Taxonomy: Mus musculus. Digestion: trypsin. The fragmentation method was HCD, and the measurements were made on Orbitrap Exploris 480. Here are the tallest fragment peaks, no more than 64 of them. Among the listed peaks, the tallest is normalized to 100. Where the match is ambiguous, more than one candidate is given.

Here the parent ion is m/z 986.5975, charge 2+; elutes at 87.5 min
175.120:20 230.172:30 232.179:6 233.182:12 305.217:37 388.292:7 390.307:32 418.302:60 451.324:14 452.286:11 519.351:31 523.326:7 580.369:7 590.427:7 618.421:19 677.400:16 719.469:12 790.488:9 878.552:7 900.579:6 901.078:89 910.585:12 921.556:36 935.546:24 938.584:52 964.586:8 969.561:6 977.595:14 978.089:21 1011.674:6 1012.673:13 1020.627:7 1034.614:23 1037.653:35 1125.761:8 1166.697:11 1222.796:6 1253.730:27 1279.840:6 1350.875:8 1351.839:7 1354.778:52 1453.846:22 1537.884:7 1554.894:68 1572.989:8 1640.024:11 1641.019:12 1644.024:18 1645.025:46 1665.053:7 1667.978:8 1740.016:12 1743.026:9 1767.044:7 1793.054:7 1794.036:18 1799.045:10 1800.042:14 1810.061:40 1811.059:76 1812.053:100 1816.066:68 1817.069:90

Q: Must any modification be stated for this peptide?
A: Yes (a TMTpro tag on the N-terminus and a TMTpro tag on K11).

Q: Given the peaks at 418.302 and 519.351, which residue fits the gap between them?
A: That is a gap of 101.049, so it matches threonine (T) (residue mass 101.048).

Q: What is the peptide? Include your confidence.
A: [TMTpro]-ITVTSEVPFSK[TMTpro]R, 0.99

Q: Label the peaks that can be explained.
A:
1554.894  y11+
418.302  b1+
1354.778  y9+
938.584  y5+
305.217  tag ion
921.556  y5-NH3+
1037.653  y6+
390.307  a1+
519.351  b2+
1253.730  y8+
935.546  b6+
1034.614  b7+
1453.846  y10+
978.089  p-NH3++
175.120  y1+
618.421  b3+
977.595  p-H2O++
719.469  b4+
1166.697  y7+
590.427  a3+
1020.627  y6-NH3+

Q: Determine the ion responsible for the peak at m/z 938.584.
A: You are looking at y5+ at m/z 938.584, which corresponds to the last 5 residues (PFSKR), charge 1+.

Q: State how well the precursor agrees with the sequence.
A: From the calculated m/z, 986.5898, an error of +7.8 ppm follows.

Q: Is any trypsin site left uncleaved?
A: 1; cleavage was missed after K11.